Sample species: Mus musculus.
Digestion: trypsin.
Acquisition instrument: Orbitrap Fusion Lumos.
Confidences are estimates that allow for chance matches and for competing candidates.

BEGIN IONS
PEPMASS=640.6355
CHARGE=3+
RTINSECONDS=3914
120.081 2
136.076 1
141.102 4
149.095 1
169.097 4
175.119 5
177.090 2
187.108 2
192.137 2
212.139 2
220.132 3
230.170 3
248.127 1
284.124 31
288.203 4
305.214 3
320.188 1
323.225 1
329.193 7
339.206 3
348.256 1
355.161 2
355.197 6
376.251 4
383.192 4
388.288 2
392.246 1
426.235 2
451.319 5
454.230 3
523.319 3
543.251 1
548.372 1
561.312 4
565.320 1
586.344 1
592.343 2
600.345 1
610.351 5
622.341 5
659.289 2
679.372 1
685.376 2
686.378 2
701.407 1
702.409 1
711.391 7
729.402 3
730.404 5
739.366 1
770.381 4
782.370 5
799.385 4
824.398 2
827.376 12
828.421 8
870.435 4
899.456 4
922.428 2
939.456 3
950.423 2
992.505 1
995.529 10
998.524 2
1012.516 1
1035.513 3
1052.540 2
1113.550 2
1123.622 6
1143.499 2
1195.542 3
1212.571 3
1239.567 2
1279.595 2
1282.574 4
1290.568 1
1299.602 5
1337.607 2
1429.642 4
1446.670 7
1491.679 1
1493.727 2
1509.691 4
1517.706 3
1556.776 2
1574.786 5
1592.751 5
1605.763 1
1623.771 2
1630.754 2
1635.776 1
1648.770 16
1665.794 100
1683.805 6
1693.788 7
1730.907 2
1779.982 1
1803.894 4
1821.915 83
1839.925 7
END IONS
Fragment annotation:
- imm(F), 120.08
- y1, 175.12
- whole tag, 305.21
- y6++, 320.19
- y3, 329.19
- a1, 348.26
- b1, 376.25
- b2, 523.32
- y5-NH3, 565.32
- b3-H2O, 592.34
- b3, 610.35
- y6-NH3, 622.34
- b4, 770.38
- y7-NH3, 782.37
- b13-H3PO4++, 824.40
- y8, 870.44
- y9-H3PO4, 939.46
- y10-H3PO4, 1052.54
- y11-H3PO4, 1212.57
- y12-H3PO4, 1299.60
- y13-H3PO4, 1446.67
- b11-H3PO4, 1493.73
ID: (+304.21)-AFSC(+57.02)IS(+79.97)AC(+57.02)GPRPGR, probability 0.90
Modified residues: a TMTpro tag on the N-terminus, carbamidomethylation on C4, phosphorylation on S6 and carbamidomethylation on C8
Elemental formula: C71[13C]7H128N23[15N]2O25PS2
Theoretical neutral mass: 1918.8868 Da
Precursor error: -1.1 ppm
Share of listed intensity explained: 14%
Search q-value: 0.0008
Measured neutral mass: 1918.885 Da